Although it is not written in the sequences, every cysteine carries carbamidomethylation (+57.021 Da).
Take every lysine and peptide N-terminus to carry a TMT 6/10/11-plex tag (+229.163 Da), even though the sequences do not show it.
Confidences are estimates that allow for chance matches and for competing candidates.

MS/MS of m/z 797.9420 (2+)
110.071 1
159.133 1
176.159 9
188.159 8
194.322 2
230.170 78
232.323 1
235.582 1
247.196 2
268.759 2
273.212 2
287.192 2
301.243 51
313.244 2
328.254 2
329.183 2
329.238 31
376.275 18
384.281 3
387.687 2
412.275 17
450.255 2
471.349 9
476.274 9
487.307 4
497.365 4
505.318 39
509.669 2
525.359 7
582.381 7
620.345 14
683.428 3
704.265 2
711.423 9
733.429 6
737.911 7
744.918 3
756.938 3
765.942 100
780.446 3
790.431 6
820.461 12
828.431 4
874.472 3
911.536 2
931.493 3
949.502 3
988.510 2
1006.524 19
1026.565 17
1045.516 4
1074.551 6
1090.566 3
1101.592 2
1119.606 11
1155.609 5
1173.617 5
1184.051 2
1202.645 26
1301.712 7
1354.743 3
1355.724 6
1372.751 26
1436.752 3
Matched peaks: 376.275 y1 +K, 505.318 y2 +E, 620.345 y3 +D, 733.429 y4 +I, 820.461 y5 +S, 949.502 y6 +E, 1006.524 y7 +G, 1119.606 y8 +I, 329.238 b1 +V, 476.274 b2 +M[Oxidation], 1090.566 b8, 487.307 y2-H2O, 931.493 y6-H2O, 988.510 y7-H2O, 1101.592 y8-H2O, 1202.645 y9-CH4SO, 412.275 b2-CH4SO, 525.359 b3-CH4SO, 582.381 b4-CH4SO, 711.423 b5-CH4SO, 911.536 b7-CH4SO, 1026.565 b8-CH4SO, 1155.609 b9-CH4SO, 301.243 a1, 765.942 precursor-CH4SO^2, 230.170 cleaved tag
Top hit: VM[Oxidation]IGESIDEK, very high, 99%
Calculated mass: 1593.8690 Da; Share of listed intensity explained: 76%; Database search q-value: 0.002; Species: Mus musculus; Residues whose order the peaks leave open: none

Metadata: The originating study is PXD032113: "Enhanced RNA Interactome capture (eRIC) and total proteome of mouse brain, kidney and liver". The sample comes from Mus musculus. Experimental condition: strain: C57BL/6J; genotype: wild type. For digestion, trypsin was used. MS/MS acquired on Orbitrap Fusion Lumos.